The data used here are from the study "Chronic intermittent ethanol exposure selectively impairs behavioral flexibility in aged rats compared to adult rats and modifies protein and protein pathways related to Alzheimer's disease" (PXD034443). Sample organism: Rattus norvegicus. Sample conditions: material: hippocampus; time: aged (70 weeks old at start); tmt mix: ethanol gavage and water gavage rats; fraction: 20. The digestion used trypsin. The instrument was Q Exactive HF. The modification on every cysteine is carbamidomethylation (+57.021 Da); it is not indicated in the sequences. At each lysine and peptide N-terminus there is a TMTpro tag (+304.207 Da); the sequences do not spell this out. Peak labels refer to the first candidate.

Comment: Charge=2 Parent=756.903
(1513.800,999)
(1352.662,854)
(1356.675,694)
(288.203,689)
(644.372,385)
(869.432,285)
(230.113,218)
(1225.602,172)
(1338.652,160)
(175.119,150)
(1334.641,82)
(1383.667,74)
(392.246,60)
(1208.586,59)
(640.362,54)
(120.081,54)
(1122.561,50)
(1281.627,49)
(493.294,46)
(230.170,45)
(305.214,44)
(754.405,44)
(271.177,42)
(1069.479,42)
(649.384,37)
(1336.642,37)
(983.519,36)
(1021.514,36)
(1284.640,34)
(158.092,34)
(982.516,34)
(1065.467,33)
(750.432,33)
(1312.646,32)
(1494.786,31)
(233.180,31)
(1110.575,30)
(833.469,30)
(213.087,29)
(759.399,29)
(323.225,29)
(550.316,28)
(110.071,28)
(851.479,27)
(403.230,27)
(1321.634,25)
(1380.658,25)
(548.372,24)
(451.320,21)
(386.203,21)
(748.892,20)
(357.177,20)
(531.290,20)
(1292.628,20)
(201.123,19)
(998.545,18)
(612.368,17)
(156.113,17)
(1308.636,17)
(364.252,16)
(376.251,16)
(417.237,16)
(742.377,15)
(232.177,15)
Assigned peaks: y1+ 175.119 | y2+ 288.203 | y3+ 403.230 | y4+ 531.290 | y5+ 644.372 | y6+ 759.399 | b1+ 392.246 | b2+ 493.294 | b3+ 640.362 | b4+ 754.405 | b5+ 869.432 | b6+ 982.516 | b7+ 1110.575 | b8+ 1225.602 | y1-NH3+ 158.092 | y2-NH3+ 271.177 | y3-NH3+ 386.203 | y6-NH3+ 742.377 | b8-NH3+ 1208.586 | a1+ 364.252 | a3+ 612.368 | int. DLQ 357.177 | imm. F 120.081 | tag ion 305.214 | b6+ M+1 983.519
Top hit: STFNDLQDLR
Estimated confidence: almost certain
Elemental formula: C59[13C]7H106N16[15N]2O22
Calculated mass: 1511.7905 Da
Bonds covered: 9 of 9
Measured neutral mass: 1511.791 Da
Peptide ends: one end was not made by the enzyme